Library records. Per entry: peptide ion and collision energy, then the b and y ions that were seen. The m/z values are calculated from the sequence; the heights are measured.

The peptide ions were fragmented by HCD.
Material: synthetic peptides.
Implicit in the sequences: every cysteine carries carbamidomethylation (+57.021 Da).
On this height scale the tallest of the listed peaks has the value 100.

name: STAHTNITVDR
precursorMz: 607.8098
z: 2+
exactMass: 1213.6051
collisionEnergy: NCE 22
mz_array: [478.251,513.770,818.437,397.183,717.389,175.119,498.231,490.262,1040.501,725.358,955.496,603.346,564.294,1026.533,612.274,389.214,290.146,189.087]
intensity_array: [100,91,58,37,34,26,22,20,20,15,14,10,9,8,8,6,4,3]
ion: ["y8++","y9++","y7","b4","y6","y1","b5","y4","b10","b7","y8","y5","y10++","y9","b6","y3","y2","b2"]

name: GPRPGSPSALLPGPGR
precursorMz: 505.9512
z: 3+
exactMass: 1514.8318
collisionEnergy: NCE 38
mz_array: [483.267,807.411,920.495,386.215,242.137,155.081,596.352,175.119,329.193,404.209,233.132,736.374,552.289,460.751,465.257,1033.579,709.436,408.235]
intensity_array: [100,29,20,14,14,12,9,9,9,8,5,5,5,4,3,2,2,2]
ion: ["y5","b9","b10","y4","y5++","b2","y6","y1","y3","b9++","b5++","b8","b6","b10++","b5","b11","y7","b4"]

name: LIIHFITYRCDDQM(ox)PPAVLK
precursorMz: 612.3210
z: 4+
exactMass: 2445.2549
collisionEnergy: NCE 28
mz_array: [624.408,838.417,608.292,608.299,774.387,312.708,527.355,911.934,911.945,227.175,147.113,771.443,740.703,559.280,386.225,985.479,703.008,477.318,716.874,516.594,260.197,855.403,737.471,804.879,778.398,430.302,359.265]
intensity_array: [100,51,31,31,29,21,14,10,10,9,8,7,6,6,5,4,4,4,4,4,4,3,3,2,2,2,1]
ion: ["y6","b13++","b14+++","y15+++","b12++","y6++","y5","b14++","y15++","b2","y1","y7","y18+++","b13+++","y7++","y16++","y17+++","b4","b11++","b12+++","y2","y14++","b6","y13++","y19+++","y4","y3"]

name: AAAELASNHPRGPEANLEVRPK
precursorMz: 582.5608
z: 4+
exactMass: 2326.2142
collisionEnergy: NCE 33
mz_array: [662.361,624.666,143.081,729.054,731.910,705.375,499.335,214.119,600.987,628.378,147.113,343.161,936.495,793.887,900.977,244.166,800.439,857.461,752.733,533.962,614.314,571.976,993.037,701.347,371.235,741.462,736.866,400.267,428.256,643.326]
intensity_array: [100,98,95,87,64,46,37,32,32,32,30,23,22,21,21,15,15,14,14,11,10,10,10,9,8,8,6,6,6,5]
ion: ["y18+++","y17+++","b2","y20+++","y13++","y19+++","y4","b3","y16+++","y5","y1","b4","y17++","b16++","y16++","y2","y14++","y15++","y21+++","y14+++","b7","y15+++","y18++","b14++","y6++","y6","b15++","y3","y7++","b19+++"]